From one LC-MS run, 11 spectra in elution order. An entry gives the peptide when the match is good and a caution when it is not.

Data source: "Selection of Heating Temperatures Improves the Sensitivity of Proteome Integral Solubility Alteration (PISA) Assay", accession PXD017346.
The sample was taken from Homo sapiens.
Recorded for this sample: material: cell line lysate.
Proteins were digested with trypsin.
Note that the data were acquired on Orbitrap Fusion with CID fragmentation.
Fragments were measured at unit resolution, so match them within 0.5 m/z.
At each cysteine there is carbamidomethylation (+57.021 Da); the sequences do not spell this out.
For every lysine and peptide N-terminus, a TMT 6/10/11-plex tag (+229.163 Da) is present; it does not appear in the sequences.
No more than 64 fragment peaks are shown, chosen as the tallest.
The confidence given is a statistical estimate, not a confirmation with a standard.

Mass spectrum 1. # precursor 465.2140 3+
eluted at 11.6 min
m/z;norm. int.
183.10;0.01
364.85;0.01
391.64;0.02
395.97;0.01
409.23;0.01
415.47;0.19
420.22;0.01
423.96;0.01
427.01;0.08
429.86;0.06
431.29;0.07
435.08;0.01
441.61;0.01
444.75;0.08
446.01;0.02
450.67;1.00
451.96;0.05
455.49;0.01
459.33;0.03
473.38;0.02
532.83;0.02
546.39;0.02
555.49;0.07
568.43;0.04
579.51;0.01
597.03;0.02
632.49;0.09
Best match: no confident match

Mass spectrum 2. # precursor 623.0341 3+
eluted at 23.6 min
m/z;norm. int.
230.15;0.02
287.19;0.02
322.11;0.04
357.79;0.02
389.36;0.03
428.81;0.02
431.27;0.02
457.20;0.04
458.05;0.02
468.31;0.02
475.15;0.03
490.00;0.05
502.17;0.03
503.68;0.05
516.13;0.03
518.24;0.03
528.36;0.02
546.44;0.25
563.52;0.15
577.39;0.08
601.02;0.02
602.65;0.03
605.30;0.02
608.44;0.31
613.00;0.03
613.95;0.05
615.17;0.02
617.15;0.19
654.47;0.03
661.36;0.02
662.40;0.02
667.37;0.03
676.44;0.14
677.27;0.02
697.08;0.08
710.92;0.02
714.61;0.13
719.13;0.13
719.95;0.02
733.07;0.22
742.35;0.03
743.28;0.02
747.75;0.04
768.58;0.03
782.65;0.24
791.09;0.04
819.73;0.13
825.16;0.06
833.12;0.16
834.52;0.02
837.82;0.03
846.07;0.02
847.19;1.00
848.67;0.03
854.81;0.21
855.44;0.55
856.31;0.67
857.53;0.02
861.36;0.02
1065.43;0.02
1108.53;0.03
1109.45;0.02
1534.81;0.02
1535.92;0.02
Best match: no confident match

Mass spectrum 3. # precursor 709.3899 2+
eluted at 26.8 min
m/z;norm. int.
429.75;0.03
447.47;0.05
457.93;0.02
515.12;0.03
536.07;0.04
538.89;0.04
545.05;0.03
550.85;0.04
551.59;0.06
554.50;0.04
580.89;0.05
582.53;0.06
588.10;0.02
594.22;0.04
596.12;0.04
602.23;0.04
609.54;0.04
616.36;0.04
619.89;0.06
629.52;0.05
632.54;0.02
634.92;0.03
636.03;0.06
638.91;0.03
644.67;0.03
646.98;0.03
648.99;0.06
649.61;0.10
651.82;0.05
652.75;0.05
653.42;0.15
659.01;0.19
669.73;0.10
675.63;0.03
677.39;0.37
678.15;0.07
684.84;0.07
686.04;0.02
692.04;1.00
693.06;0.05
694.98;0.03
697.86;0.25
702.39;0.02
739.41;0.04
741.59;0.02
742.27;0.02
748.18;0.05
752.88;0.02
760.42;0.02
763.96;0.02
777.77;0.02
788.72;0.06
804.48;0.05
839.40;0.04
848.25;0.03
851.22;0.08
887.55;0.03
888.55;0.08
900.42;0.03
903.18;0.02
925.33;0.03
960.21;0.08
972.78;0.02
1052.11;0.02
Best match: not identified

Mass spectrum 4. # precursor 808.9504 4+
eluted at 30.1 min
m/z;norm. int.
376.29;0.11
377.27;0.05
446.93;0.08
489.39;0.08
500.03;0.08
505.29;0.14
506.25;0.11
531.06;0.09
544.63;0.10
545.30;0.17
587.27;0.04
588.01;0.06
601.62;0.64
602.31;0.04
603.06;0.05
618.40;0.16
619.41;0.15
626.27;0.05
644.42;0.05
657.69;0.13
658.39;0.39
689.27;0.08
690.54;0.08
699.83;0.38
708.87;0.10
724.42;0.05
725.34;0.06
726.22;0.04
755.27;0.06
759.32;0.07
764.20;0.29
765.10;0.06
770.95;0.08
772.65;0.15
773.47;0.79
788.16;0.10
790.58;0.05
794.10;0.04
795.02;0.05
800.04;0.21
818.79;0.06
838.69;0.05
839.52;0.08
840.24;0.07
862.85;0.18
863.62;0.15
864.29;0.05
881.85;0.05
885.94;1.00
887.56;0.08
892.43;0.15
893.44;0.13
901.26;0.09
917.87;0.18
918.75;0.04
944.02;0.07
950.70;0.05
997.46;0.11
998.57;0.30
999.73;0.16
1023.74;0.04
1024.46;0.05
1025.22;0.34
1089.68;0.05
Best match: no peptide assigned

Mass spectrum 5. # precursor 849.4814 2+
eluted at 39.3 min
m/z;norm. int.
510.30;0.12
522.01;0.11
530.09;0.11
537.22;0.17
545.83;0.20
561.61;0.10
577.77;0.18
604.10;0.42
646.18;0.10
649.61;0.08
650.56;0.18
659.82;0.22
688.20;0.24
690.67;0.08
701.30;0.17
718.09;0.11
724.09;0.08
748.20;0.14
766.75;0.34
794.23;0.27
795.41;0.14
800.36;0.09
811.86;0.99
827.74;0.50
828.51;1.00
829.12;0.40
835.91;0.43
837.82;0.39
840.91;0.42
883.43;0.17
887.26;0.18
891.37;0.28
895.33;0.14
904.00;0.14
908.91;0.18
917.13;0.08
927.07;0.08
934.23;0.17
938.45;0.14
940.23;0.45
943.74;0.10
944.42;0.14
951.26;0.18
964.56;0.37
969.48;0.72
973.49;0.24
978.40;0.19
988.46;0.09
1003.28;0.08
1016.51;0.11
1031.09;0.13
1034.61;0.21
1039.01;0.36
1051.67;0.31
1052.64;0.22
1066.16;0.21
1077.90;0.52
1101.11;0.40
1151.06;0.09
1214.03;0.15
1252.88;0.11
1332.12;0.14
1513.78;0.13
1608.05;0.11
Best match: unassigned

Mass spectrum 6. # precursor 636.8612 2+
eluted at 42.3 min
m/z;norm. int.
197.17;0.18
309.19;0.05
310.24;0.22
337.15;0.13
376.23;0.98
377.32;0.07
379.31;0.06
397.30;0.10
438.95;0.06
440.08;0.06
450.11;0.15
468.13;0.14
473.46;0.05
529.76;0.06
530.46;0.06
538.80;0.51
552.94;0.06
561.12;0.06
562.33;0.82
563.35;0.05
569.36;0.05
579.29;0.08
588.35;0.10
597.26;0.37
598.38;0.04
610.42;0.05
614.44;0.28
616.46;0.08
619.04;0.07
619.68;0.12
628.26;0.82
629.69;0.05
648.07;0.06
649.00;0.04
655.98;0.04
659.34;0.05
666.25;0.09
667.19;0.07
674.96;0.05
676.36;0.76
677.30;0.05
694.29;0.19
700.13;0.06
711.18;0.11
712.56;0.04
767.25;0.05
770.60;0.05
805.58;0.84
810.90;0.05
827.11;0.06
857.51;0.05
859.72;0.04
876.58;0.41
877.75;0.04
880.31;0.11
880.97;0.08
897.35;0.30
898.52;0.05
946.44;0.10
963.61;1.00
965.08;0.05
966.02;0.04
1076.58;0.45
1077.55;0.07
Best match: no reliable match

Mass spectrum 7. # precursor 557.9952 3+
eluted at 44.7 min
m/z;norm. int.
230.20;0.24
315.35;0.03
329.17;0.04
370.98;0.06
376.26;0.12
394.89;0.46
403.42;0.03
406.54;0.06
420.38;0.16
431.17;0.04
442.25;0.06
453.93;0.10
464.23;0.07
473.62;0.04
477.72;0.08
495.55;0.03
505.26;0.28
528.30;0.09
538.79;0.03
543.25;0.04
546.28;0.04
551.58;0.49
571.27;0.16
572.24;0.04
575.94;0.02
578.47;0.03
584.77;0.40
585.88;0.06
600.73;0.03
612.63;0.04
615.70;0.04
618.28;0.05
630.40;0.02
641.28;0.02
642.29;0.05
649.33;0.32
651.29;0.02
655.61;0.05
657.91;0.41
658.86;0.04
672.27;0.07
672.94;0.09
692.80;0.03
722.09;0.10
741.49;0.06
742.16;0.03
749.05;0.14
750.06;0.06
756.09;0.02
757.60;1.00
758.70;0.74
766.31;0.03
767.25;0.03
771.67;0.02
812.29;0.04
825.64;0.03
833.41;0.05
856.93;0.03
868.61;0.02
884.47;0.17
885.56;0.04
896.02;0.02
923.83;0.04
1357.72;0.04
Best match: not identified

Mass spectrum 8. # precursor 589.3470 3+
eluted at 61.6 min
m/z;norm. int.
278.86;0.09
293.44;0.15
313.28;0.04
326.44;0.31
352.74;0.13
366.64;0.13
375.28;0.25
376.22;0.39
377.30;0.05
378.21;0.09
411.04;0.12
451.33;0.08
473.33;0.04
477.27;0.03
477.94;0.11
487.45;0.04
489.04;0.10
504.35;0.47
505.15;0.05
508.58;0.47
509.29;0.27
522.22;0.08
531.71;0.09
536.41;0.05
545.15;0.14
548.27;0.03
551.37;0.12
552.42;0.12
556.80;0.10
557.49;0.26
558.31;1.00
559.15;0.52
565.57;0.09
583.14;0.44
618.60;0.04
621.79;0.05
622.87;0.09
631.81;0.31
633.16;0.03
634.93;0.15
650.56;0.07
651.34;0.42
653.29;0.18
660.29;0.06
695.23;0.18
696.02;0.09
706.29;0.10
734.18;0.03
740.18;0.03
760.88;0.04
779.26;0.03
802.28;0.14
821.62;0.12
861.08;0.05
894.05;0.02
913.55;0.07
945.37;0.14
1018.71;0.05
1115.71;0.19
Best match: CIESLIAVFQK, moderate, 70%
Annotated peaks:
- 376.22: y1
- 504.35: y2
- 651.34: y3
- 326.44: y3 2+
- 821.62: y5
- 411.04: y5 2+
- 945.37: b6
- 473.33: b6 2+
- 508.58: b7 2+
- 1115.71: b8
- 558.31: b8 2+
- 631.81: b9 2+
- 622.87: b9-H2O 2+
- 377.30: y1 13C

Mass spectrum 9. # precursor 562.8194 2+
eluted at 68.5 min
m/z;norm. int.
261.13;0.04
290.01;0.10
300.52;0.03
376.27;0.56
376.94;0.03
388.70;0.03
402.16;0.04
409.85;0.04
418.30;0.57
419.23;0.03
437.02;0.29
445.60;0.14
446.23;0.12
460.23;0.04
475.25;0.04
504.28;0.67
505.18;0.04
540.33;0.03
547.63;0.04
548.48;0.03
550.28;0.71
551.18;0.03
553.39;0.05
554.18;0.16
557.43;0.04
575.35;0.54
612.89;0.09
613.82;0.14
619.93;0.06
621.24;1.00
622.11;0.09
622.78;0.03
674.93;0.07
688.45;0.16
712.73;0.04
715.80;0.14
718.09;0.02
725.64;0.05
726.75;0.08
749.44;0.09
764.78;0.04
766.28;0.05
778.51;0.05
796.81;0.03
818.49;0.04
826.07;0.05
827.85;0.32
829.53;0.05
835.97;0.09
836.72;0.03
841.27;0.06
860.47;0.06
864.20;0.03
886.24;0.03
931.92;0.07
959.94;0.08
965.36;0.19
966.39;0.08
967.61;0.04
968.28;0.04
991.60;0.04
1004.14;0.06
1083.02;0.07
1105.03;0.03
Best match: not identified

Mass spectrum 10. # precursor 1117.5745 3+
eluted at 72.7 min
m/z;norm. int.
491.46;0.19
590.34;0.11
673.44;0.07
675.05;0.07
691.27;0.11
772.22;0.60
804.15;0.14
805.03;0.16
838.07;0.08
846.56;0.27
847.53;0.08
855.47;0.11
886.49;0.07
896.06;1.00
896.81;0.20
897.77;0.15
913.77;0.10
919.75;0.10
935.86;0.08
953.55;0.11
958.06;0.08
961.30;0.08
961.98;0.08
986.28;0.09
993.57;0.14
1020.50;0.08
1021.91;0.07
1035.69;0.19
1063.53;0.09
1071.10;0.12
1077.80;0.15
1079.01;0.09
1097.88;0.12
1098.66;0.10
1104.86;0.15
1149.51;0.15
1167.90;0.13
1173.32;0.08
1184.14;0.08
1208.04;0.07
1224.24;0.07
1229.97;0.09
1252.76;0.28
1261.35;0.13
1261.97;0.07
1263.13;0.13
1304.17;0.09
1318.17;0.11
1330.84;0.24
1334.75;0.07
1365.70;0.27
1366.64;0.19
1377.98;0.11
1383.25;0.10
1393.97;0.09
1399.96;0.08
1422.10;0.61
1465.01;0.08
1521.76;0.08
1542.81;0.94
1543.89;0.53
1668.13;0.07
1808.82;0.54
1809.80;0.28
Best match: DSGGETESM[Oxidation]LLNETVPQWVIDITVDK, strong, 90%
Annotated peaks:
- 491.46: y2
- 590.34: y3
- 691.27: y4
- 919.75: y6
- 1542.81: y11
- 772.22: y11 2+
- 993.57: y15 2+
- 1252.76: b10
- 1365.70: b11
- 805.03: b13 2+
- 855.47: b14 2+
- 1808.82: b15
- 953.55: b16 2+
- 1330.84: b22 2+
- 673.44: y4-H2O
- 1097.88: y17-H2O 2+
- 846.56: b14-H2O 2+
- 896.06: b15-H2O 2+
- 1422.10: b24-H2O 2+
- 1366.64: b11 13C
- 1543.89: y11 13C
- 1809.80: b15 13C

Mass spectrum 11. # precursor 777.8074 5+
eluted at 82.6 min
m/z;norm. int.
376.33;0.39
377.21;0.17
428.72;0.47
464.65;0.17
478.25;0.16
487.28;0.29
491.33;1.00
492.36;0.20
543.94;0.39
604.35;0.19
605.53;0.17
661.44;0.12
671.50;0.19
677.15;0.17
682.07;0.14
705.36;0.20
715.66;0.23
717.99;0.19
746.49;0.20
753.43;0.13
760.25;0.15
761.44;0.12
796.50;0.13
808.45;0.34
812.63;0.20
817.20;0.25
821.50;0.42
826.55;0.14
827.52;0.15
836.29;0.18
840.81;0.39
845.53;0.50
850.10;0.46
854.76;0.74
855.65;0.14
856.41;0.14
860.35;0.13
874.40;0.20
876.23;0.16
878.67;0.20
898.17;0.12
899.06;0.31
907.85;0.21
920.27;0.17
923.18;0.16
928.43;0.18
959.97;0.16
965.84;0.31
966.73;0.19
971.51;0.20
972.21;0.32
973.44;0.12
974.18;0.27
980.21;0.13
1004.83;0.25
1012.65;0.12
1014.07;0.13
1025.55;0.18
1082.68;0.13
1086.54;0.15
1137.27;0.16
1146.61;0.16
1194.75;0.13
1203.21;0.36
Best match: MNIANTVISQENSSLQSMGTDQLLDLFTLDK, strong, 90%
Annotated peaks:
- 376.33: y1
- 491.33: y2
- 604.35: y3
- 705.36: y4
- 965.84: y6
- 717.99: y10 2+
- 854.76: y13 2+
- 874.40: b6
- 1086.54: b8
- 856.41: b6-H2O
- 492.36: y2 13C
- 966.73: y6 13C